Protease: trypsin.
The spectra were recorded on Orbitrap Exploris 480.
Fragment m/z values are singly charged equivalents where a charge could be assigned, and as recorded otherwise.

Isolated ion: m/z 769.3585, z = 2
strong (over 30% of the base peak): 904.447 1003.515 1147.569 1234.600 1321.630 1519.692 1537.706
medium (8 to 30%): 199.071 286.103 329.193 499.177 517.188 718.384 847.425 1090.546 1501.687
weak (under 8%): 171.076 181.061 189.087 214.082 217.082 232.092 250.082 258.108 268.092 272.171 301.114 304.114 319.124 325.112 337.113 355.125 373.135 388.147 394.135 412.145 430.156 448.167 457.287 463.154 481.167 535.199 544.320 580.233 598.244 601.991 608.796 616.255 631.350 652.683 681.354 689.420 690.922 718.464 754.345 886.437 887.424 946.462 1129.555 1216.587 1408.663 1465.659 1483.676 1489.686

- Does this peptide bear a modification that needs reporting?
  Yes, it carries acetylation on the N-terminus.

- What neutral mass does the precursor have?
  Using (m/z − 1.00728) × 2, the mass is 1536.702 Da.

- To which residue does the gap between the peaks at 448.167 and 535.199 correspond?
  Here the gap is 87.032, a match for serine (S) with its residue mass of 87.032.

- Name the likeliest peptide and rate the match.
  1. [+42.0106]-SSSSGSVGESSSKGPR | probable

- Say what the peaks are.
  189.09 a(2); 199.07 b(2)-H2O; 214.08 internal SSG-H2O; 217.08 b(2); 232.09 internal SSG; 272.17 y(2); 286.10 b(3)-H2O; 304.11 b(3); 319.12 internal SSSG; 329.19 y(3); 373.14 b(4)-H2O; 430.16 b(5)-H2O; 448.17 b(5); 457.29 y(4); 517.19 b(6)-H2O; 535.20 b(6); 544.32 y(5); 608.80 y(13)-H2O++; 616.26 b(7)-H2O; 631.35 y(6); 718.38 y(7); 847.43 y(8); 886.44 y(9)-H2O; 887.42 y(9)-NH3; 904.45 y(9); 1003.52 y(10); 1090.55 y(11); 1129.56 y(12)-H2O; 1147.57 y(12); 1216.59 y(13)-H2O; 1234.60 y(13); 1321.63 y(14); 1408.66 y(15); 1537.71 parent